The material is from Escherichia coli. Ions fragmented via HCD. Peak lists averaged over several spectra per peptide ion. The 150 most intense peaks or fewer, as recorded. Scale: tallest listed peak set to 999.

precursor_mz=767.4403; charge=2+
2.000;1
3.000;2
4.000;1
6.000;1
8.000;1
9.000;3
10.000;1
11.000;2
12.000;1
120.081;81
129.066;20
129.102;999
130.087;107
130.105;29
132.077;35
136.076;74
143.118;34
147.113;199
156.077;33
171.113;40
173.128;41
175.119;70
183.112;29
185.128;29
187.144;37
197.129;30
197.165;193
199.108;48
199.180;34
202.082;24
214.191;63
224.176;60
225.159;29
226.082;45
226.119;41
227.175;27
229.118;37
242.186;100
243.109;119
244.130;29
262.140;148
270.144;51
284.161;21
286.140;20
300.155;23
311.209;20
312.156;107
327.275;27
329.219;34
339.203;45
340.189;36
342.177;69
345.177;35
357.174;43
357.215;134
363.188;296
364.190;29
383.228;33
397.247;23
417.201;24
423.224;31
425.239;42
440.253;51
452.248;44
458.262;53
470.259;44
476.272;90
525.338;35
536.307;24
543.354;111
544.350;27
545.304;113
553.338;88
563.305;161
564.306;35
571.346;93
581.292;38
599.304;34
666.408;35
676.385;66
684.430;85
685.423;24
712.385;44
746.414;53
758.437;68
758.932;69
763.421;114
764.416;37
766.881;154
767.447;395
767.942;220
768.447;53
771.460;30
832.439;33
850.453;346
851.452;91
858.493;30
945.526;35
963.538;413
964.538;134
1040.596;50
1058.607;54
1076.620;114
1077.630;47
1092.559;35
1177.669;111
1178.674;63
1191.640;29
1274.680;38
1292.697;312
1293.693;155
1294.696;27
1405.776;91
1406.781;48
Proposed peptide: KIDTIISSLSITDK (very high)
Modifications: none; Monoisotopic mass: 1532.8661 Da; Intensity explained: 75%; Residues the ladder does not order: none
Fragment matches: 129.102: y1-H2O, 130.087: y1-NH3, 130.105: y1-H2O iso1, 147.113: y1, 199.180: int II-CO, 214.191: a2, 224.176: b2-H2O, 225.159: b2-NH3, 227.175: int II, 229.118: int ID, 242.186: b2, 244.130: y2-H2O, 262.140: y2, 329.219: a3, 339.203: b3-H2O, 340.189: b3-NH3, 345.177: y3-H2O, 357.215: b3, 363.188: y3, 364.190: y3 iso1, 417.201: int SITD, 440.253: b4-H2O, 458.262: b4, 476.272: y4, 543.354: a5, 544.350: a5 iso1, 553.338: b5-H2O, 563.305: y5, 564.306: y5 iso1, 571.346: b5, 676.385: y6, 684.430: b6, 685.423: b6 iso1, 758.437: parent-H2O²⁺, 758.932: parent-H2O²⁺ iso1, 763.421: y7, 764.416: y7 iso1, 767.447: parent²⁺, 767.942: parent²⁺ iso1, 768.447: parent²⁺ iso2, 771.460: b7, 832.439: y8-H2O, 850.453: y8, 851.452: y8 iso1, 858.493: b8, 945.526: y9-H2O, 963.538: y9, 964.538: y9 iso1, 1040.596: b10-H2O, 1058.607: b10, 1076.620: y10, 1077.630: y10 iso1, 1177.669: y11, 1178.674: y11 iso1, 1274.680: y12-H2O, 1292.697: y12, 1293.693: y12 iso1, 1294.696: y12 iso2, 1405.776: y13, 1406.781: y13 iso1